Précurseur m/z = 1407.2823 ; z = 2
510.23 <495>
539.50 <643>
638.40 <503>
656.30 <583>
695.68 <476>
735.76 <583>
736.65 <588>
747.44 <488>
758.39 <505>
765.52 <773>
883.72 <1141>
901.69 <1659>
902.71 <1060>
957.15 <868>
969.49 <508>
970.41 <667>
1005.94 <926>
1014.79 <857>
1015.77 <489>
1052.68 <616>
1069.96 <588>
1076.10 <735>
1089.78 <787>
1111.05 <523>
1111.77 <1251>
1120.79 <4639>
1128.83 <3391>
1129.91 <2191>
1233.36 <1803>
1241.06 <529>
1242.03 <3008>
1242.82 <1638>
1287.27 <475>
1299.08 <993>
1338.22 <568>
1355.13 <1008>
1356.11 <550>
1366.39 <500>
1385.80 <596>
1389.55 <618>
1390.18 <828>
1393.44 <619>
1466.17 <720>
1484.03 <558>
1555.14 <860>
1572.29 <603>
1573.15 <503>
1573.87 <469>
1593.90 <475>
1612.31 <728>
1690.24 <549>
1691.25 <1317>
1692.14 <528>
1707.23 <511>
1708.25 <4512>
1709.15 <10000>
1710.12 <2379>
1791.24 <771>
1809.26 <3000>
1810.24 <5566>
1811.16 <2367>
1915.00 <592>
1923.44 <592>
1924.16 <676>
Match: MSIQDTESITPQQLINIR[+10.0083]PVIASIK[+8.0142]
Match confidence: very likely, 90%
Modified residues: a heavy SILAC label on R18 and a heavy SILAC label on K25
Chemical formula: C110[13C]12H211N27[15N]6O39S
Monoisotopic mass: 2812.5487 Da
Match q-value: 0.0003
Species: Staphylococcus aureus
Order taken from the database: M1-T6, E7-I9, P11-Q13, P19-V20, I21-K25
Peak annotations: 1708.25 [y(15)+] | 1128.83 [y(10)+] | 1242.03 [y(11)+ or y(22)++] | 1809.26 [y(16)+] | 1129.91 [y(10)+ isotope] | 901.69 [y(8)+] | 1691.25 [y(15)-NH3+] | 883.72 [y(8)-H2O+] | 902.71 [y(8)+ isotope] | 1355.13 [y(12)+] | 1014.79 [y(9)+] | 1791.24 [y(16)-H2O+] | 1466.17 [y(13)-NH3+] | 539.50 [y(5)+] | 1069.96 [y(19)++] | 735.76 [y(7)+] | 1356.11 [y(12)+ isotope] | 1690.24 [y(15)-H2O+] | 1692.14 [y(15)-NH3+ isotope] | 1015.77 [y(9)+ isotope]

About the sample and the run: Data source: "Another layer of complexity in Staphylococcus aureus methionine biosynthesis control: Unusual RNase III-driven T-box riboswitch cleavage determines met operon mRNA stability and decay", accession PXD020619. Species sampled: Staphylococcus aureus subsp. aureus str. Newman. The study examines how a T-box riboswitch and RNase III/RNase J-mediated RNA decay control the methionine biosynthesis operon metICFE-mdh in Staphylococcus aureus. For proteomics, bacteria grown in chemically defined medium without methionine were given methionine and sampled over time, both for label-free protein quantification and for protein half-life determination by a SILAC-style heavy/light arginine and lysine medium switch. Protease: trypsin. Expect fragment mass errors of up to 0.5 m/z.